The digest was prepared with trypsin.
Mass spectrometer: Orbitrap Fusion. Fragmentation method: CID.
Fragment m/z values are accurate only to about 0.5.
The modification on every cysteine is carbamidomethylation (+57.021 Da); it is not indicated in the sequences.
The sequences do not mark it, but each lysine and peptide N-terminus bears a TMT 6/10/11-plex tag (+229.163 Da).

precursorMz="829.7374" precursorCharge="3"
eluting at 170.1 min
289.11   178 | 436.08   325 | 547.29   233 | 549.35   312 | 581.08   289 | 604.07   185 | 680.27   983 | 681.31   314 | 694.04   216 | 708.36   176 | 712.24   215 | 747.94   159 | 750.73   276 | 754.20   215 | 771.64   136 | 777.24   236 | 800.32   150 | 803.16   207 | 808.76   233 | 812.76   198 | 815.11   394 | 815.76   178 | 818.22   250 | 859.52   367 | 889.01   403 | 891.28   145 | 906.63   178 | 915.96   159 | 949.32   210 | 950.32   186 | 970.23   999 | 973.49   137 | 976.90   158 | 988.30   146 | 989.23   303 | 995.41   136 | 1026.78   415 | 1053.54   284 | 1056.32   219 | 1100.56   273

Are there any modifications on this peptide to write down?
Yes, namely oxidation on M1 and oxidation on M7.

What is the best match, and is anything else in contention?
M(+15.99)GFVPEM(+15.99)FGELEFYLFNR
P(correct): 99%
Alternatives: n/a

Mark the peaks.
y2: 289.11
y3: 436.08
y4: 549.35
y5: 712.24
y6: 859.52
y7: 988.30
y17++: 1056.32
b3: 581.08
b4: 680.27
b5: 777.24
b7: 1053.54
b10++: 694.04
b11++: 750.73
b12++: 815.11
b14++: 970.23
b15++: 1026.78
b4 isotope: 681.31

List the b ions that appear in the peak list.
b3, b4, b5, b7, b10, b11, b12, b14 and b15.

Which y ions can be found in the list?
y2, y3, y4, y5, y6, y7 and y17.

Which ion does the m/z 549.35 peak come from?
m/z 549.35 corresponds to y4, i.e. the last 4 residues (LFNR), charge 1+.